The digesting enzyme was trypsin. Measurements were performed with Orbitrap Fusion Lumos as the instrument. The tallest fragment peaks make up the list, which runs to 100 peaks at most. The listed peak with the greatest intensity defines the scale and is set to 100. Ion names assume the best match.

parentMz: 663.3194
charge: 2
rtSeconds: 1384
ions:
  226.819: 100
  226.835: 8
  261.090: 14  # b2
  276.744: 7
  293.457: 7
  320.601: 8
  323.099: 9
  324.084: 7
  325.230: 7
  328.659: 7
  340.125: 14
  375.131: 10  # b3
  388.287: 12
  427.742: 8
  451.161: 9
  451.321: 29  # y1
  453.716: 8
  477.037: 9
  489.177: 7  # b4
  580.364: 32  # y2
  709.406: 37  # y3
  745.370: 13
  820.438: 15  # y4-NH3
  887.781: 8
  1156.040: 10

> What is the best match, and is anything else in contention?
MENNQEEK[+304.2071] - high

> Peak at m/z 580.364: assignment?
The m/z 580.364 peak is y2, meaning the last 2 residues (EK), charge 1+.